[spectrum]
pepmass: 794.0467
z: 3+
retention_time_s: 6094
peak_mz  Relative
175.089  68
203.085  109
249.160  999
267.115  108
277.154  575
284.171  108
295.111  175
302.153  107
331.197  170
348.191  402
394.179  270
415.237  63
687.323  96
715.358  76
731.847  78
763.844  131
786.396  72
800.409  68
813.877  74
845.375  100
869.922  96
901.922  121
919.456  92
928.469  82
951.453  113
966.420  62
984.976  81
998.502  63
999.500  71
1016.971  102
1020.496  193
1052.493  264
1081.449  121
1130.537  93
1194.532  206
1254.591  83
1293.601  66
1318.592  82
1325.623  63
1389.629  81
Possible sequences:
  YLAMVLYHAGDM[Oxidation]AGAIM[Oxidation]QQHK [0.99]
Calculated monoisotopic mass: 2379.1174 Da; Share of listed intensity explained: 74%; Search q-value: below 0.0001; Order not shown by the fragments: Y1-L2, G10-M12, G14-A15, M17-Q19, H20-K21
Fragment annotation: 175.089 AM-CO internal | 203.085 AM internal | 249.160 a2 | 277.154 b2 | 284.171 y2 | 302.153 AMV internal | 348.191 b3 | 415.237 LAMV internal | 687.323 y5 | 731.847 y14-CH4SO++ | 763.844 y14++ | 800.409 y6 | 845.375 y15++ | 869.922 y16-CH4SO++ | 901.922 y16++ | 919.456 y17-CH4SO++ | 928.469 y8 | 951.453 y17++ | 984.976 y18-CH4SO++ | 999.500 y9 | 1016.971 y18++ | 1020.496 y19-CH4SO++ | 1052.493 y19++ | 1254.591 y12-CH4SO | 1318.592 y12 | 1325.623 y13-CH4SO | 1389.629 y13

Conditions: Species of origin: Arabidopsis thaliana. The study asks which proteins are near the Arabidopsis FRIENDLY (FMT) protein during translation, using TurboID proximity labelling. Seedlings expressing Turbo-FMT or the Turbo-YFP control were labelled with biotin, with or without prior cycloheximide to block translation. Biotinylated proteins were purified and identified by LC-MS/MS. Sample details: material: seedlings; time: 8 days growth, 6 h biotin labelling; medium: liquid medium; extract: streptavidin-purified biotinylated proteins, on-bead trypsin digest. Proteins were proteolysed with trypsin. These spectra were measured on Q Exactive Plus.